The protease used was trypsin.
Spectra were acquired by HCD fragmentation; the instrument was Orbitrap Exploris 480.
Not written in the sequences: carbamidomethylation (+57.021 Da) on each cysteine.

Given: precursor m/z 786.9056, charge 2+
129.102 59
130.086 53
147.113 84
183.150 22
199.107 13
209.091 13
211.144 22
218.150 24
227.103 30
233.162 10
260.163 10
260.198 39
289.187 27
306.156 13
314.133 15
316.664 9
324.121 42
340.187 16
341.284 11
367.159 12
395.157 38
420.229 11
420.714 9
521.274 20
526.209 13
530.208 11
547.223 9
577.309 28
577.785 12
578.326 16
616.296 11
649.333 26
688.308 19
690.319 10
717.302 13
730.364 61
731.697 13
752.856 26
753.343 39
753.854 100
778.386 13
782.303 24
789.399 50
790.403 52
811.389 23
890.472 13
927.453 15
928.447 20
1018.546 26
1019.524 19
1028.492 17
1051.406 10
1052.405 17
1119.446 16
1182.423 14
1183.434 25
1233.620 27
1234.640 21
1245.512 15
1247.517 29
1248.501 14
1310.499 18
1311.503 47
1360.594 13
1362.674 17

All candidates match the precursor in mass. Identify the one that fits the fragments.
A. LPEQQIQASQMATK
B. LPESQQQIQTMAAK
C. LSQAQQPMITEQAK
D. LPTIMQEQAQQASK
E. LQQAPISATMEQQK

Answer: B
Number of matched b and y ions: 6 for A, 14 for B, 3 for C, 4 for D and 2 for E.

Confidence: 0.99
Fragment annotation: 147.113 = y1, 730.364 = y13²⁺, 129.102 = y1-H2O, 130.086 = y1-NH3, 289.187 = y3, 1233.620 = y11, 649.333 = y6, 1018.546 = y9, 218.150 = y2, 811.389 = b7, 183.150 = a2, 211.144 = b2, 521.274 = y5, 1362.674 = y12, 340.187 = b3, 314.133 = internal-PES, 778.386 = precursor-NH3²⁺, 890.472 = y8, 420.229 = y4